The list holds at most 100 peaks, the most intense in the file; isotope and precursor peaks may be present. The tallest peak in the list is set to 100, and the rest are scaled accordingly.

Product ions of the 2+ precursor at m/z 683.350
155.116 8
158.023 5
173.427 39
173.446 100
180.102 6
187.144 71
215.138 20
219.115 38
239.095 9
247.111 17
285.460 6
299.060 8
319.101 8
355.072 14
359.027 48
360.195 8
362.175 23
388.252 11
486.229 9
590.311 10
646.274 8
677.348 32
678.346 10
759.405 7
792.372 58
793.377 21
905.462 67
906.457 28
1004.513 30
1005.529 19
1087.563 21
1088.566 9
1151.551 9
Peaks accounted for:
a2	187.144
y8	905.462
y7	792.372
int(M(ox)V-CO)	219.115
y6	677.348
y9	1004.513
b3	362.175
y10-CH4SO	1087.563
y7 M+1	793.377
b2	215.138
int(M(ox)V)	247.111
y3	388.252
y5	590.311
y6 M+1	678.346
y10	1151.551
y10-CH4SO M+1	1088.566
int(LM(ox)V)	360.195
Hits: {"TLM(ox)VIDSSDQLK": "99%"}
Mods: oxidation on M3; Formula: C57H100N14O22S; Calculated mass: 1364.6857 Da; Bonds covered: 7 of 11; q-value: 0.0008; Protein: Transcriptional regulator, sigma-54-dependent (prdR, Q17ZY8); Taxon: Clostridioides difficile; Measured neutral mass: 1364.685 Da; Order not shown by the fragments: T1-L2, S8-D9, Q10-K12

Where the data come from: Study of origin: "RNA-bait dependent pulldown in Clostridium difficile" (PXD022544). Species of origin: Clostridioides difficile 630. Digestion was done with trypsin. Instrument: Orbitrap Fusion (fragmentation by HCD).